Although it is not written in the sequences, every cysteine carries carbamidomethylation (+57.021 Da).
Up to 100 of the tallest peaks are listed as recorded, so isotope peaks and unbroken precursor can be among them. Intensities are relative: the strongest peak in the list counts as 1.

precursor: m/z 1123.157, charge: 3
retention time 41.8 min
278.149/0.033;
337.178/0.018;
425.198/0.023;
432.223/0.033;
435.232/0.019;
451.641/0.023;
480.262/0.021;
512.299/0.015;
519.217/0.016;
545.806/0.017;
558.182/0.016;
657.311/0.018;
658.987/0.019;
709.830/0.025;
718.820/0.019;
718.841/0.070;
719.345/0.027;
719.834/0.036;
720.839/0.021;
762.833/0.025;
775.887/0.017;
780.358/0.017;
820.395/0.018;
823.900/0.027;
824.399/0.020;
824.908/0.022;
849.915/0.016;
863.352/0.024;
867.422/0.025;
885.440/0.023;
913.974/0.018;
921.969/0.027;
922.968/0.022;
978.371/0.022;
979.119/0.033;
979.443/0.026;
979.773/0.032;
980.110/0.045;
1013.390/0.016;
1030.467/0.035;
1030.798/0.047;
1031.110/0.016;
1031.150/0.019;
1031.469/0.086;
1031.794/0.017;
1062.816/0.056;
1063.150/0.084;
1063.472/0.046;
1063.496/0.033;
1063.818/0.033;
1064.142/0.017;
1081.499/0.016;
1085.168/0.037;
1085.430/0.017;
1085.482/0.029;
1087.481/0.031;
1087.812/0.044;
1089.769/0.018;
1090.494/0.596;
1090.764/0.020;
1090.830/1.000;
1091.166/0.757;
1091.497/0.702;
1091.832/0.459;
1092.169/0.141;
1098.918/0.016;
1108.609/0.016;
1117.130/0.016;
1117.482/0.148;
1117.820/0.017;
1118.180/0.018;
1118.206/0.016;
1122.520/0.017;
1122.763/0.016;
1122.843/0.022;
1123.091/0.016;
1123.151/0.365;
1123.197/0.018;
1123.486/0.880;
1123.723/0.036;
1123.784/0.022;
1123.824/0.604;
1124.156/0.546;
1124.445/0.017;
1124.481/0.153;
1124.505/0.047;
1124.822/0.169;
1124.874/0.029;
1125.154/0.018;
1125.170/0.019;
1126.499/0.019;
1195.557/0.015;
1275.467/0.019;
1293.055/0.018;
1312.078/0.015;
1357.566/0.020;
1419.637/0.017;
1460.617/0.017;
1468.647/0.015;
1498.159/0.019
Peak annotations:
| m/z | ion |
|---|---|
| 480.262 | y4 |
| 718.841 | y13^2+ |
| 823.900 | y15^2+ |
| 921.969 | y17^2+ |
| 1419.637 | y26^2+ |
| 1030.467 | y29^3+ |
| 1062.816 | y30^3+ |
| 709.830 | y13-H2O^2+ |
| 278.149 | b3-H3PO4 |
| 432.223 | b5-H3PO4 |
| 1090.494 | parent-H3PO4^3+ |
| 1117.482 | parent-NH3^3+ |
| 1123.151 | parent^3+ |
| 719.345 | y13^2+ isotope |
| 824.399 | y15^2+ isotope |
| 824.908 | y15^2+ 2nd isotope |
| 1030.798 | y29^3+ isotope |
| 1063.150 | y30^3+ isotope |
| 1090.830 | parent-H3PO4^3+ isotope |
| 1091.166 | parent-H3PO4^3+ 2nd isotope |
| 1091.497 | parent-H3PO4^3+ 3rd isotope |
| 1117.820 | parent-NH3^3+ isotope |
| 1123.486 | parent^3+ isotope |
| 1123.824 | parent^3+ 2nd isotope |
| 1124.156 | parent^3+ 3rd isotope |
Peptide: T[Phospho]PPGPPPPDDDEDDPVPLPVSGDKEEDAPHR (prob. 0.90)
Calculated mass: 3366.4565 Da; Cleavages seen: 7 of 30; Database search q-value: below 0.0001; Neutral mass: 3366.449 Da; Order not fixed by the main ion series: P3-P5, P6-D14, P15-V16, P17-L18, P19-D27, A28-R31

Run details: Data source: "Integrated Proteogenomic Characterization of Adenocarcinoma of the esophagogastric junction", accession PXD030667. Organism of origin: Homo sapiens. The digesting enzyme was trypsin. Instrument | autoflex.